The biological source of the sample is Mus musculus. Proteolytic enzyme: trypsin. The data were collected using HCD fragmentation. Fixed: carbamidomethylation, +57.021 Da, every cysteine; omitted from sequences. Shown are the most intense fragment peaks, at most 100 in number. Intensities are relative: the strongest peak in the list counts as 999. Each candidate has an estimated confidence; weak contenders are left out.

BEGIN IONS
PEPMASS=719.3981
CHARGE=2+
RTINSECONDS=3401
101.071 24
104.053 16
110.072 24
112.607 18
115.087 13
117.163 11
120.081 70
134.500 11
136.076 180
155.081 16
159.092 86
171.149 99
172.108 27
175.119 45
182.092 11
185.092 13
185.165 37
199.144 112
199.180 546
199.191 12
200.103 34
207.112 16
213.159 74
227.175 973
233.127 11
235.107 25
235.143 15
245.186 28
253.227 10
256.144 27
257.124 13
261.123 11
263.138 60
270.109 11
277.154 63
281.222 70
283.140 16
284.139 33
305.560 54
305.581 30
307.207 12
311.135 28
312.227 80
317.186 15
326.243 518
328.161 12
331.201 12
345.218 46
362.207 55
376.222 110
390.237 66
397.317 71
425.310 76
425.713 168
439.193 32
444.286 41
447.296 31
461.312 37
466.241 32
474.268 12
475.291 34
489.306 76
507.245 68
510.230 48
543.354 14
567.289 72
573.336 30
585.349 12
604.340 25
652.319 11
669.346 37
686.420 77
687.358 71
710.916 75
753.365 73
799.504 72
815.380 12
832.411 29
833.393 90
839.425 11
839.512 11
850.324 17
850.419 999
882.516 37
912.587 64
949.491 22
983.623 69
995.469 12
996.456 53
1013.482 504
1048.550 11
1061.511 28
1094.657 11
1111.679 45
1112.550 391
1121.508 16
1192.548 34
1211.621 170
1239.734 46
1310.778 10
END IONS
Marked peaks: 101.071 (Q immonium) | 136.076 (Y immonium) | 159.092 (W immonium) | 171.149 (int VV-CO) | 185.165 (int LV-CO) | 199.144 (int VV) | 199.180 (a2) | 213.159 (int LV) | 227.175 (b2) | 233.127 (int YP-CO) | 235.143 (int VY-CO) | 256.144 (int PW-CO) | 261.123 (int YP) | 263.138 (int VY) | 284.139 (int PW) | 312.227 (int LVV) | 326.243 (b3) | 362.207 (int VVY) | 397.317 (a4) | 425.310 (b4) | 425.713 (y6²⁺) | 466.241 (y3) | 475.291 (int LVVY) | 507.245 (y7²⁺) | 567.289 (y4) | 669.346 (int PWTQR) | 753.365 (y5) | 832.411 (y6-H2O) | 833.393 (y6-NH3) | 850.419 (y6) | 995.469 (y7-H2O) | 996.456 (y7-NH3) | 1013.482 (y7) | 1112.550 (y8) | 1211.621 (y9)
Sequence: LLVVYPWTQRY
Match probability: 99%
PTMs: none | Chemical formula: C71H104N16O16 | Calculated monoisotopic mass: 1436.7816 Da | Precursor mass error: +0.0 ppm | Share of listed intensity explained: 74% | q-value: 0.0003 | Stretches of unproven order: Q9-Y11